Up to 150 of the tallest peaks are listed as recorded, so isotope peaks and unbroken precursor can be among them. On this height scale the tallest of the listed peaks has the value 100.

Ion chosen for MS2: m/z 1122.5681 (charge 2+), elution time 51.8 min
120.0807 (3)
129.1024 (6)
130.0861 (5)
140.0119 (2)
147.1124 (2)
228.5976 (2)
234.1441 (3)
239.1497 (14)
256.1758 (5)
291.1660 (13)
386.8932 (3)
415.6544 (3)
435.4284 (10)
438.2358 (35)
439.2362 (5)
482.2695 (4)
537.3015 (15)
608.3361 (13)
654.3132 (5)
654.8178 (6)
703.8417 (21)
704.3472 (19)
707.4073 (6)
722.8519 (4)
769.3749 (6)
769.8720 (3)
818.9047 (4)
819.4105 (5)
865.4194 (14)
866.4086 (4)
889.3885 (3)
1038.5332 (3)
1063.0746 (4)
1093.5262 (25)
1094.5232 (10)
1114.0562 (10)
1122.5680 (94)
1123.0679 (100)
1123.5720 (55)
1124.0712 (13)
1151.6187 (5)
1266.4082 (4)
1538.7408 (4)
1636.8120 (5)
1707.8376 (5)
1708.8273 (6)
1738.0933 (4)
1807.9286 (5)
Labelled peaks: y1 +K 147.1124; y2 +S 234.1441; y3 +G 291.1660; y4 +F 438.2358; y5 +V 537.3015; y6 +A 608.3361; y7 +V 707.4073; y10 +EAM 1038.5332; y11 +L 1151.6187; b2 +VR 256.1758; b4 +PE 482.2695; b8 865.4194; b10 +LD 1093.5262; b13^2 +LEA 703.8417; b14^2 +M 769.3749; b15 +V 1636.8120; b15^2 818.9047; b16 +A 1707.8376; y1-18 129.1024; y1-17 130.0861; b2-17 239.1497; precursor-17^2 1114.0562; precursor^2 1122.5680; immonium F 120.0807; y4 13C 439.2362; b13^2 13C 704.3472; b14^2 13C 769.8720; b15^2 13C 819.4105; b10 13C 1094.5232; precursor^2 13C 1123.0679; precursor^2 13C2 1123.5720; precursor^2 13C3 1124.0712; b16 13C 1708.8273
Possible identities:
  VRPEPNGDLDLEAMVAVFGSK, confident
Mods: none; Elemental formula: C98H158N26O32S; Organism: Homo sapiens; Precursor neutral mass: 2243.122 Da; Residues whose order the peaks leave open: V1-R2, P3-E4, P5-D8, L9-D10, E12-A13

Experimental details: The analysed material came from Homo sapiens. For digestion, trypsin was used. Fragmentation used: HCD.